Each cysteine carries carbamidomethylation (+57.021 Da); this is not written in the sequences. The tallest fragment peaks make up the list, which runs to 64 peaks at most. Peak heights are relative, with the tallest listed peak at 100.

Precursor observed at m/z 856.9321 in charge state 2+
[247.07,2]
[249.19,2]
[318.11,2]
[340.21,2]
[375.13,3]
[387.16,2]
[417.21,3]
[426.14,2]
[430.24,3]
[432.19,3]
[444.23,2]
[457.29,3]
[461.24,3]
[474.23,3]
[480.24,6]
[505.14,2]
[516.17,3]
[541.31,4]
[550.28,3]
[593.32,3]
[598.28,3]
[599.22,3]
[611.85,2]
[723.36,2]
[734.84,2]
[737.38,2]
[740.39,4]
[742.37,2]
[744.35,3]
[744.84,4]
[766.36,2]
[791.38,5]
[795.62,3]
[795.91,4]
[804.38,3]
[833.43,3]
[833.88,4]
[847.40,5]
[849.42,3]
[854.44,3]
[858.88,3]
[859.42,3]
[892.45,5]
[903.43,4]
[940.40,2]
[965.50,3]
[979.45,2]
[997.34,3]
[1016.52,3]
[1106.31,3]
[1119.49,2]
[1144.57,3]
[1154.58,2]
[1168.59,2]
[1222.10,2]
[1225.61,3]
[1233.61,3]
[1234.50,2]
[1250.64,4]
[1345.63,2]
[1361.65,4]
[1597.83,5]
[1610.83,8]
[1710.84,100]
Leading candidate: LLEQEM(ox)VNFLFEGK 0.90
Molecular formula: C78H121N17O24S
Error: +0.3 ppm
Bond coverage: 4 of 13
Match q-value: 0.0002
Protein: Probable Fe(2+)-trafficking protein (yggX, P0A8P4)
Position in protein: 65-78
Neutral mass: 1711.850 Da
Peaks accounted for: y4 = 480.24 | y5 = 593.32 | y6-NH3 = 723.36 | y12-H2O 2+ = 734.84 | y6 = 740.39 | y13-H2O 2+ = 791.38 | y7 = 854.44 | b7 = 859.42 | b10 = 1233.61

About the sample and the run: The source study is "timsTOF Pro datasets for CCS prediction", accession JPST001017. The sample was taken from Escherichia coli. Sample details: run type: fraction series; extract: tryptic digest, SCX StageTip fractionation; fraction: SCX fraction 2. Enzyme: trypsin. Measurements were performed with timsTOF Pro as the instrument.